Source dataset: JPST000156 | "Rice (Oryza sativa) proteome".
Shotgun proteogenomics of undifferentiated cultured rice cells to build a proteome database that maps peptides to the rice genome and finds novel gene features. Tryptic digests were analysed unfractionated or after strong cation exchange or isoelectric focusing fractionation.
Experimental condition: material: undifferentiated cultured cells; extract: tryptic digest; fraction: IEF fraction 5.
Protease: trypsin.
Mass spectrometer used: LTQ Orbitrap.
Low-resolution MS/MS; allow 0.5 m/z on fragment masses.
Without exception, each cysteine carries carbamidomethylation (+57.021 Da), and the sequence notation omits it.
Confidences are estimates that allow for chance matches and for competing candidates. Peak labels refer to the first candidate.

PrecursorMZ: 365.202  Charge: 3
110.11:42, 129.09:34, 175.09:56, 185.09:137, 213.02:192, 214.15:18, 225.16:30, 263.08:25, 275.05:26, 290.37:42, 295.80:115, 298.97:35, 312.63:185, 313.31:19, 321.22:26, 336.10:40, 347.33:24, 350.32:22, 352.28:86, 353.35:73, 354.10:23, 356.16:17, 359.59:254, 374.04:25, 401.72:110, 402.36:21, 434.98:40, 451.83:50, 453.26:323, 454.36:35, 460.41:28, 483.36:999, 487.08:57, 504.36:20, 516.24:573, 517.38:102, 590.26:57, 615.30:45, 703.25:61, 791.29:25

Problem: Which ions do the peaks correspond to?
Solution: immonium H (110.11); y_1 (175.09); b_2-NH3 (275.05); y_4++ (295.80); b_5-NH3++ or b_5-H2O++ (312.63); b_5++ (321.22); y_5++ (352.28); p-H2O+++ (359.59); y_6++ (401.72); y_3 (453.26); y_3 isotope (454.36); b_7++ (460.41); y_7++ (483.36); b_4 (504.36); y_4 (590.26); y_5 (703.25)

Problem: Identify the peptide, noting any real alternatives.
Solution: KYVIHYDR
How sure: firm, 99%
Not ruled out: nothing close

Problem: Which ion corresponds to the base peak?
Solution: m/z 483.36 is assigned as y_7++, that is, the last 7 residues (YVIHYDR), charge 2+.

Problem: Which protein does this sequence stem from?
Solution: Os03g0278300 protein (LOC_Os03g17010, Q10N90), residues 134 to 141 (other genes whose proteins hold it: 1).